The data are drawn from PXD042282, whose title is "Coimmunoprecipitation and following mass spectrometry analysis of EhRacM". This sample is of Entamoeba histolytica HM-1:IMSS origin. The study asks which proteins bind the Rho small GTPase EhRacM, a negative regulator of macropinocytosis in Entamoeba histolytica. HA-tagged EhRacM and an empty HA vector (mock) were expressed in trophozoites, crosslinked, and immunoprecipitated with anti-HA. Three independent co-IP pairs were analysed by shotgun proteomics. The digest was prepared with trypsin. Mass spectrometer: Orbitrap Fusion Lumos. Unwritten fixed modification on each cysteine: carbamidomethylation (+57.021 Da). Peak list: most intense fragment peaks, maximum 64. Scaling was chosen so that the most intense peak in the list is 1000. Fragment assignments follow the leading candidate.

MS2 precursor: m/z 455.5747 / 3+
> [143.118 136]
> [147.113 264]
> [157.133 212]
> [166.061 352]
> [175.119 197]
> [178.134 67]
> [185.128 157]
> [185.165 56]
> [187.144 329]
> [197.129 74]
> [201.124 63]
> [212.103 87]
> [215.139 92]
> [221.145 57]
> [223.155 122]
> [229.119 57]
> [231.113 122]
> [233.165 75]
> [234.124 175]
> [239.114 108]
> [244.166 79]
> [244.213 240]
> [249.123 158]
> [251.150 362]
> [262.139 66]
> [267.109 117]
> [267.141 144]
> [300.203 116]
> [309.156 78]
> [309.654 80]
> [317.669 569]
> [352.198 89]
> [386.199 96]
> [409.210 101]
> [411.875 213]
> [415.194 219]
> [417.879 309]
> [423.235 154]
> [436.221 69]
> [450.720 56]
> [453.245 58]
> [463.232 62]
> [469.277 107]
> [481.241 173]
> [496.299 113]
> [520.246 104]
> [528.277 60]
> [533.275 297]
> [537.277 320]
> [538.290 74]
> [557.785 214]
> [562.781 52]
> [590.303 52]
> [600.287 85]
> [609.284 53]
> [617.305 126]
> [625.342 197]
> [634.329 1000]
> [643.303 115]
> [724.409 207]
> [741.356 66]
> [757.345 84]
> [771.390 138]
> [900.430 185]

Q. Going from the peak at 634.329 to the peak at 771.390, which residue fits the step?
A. Gap 137.061: histidine (H), residue mass 137.059.

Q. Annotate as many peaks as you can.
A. 175.119 is y1, 423.235 is y3, 537.277 is y4, 634.329 is y5, 317.669 is y5++, 771.390 is y6, 386.199 is y6++, 900.430 is y7, 450.720 is y7++, 557.785 is y9++, 417.879 is y10+++, 251.150 is b2, 352.198 is b3, 520.246 is y4-NH3, 617.305 is y5-NH3, 309.156 is y5-NH3++, 463.232 is b8-NH3++, 223.155 is a2, 481.241 is internal HTIE

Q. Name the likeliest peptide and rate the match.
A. IHTIEHPNFTR
How sure: near certain, 99%
Probable co-eluting peptide: REEIDNAEFDK/3 at m/z 455.88, with 147.113 is y1, 262.139 is y2, 409.210 is y3, 415.194 is b3, 528.277 is b4, 609.284 is y5, 643.303 is b5, 757.345 is b6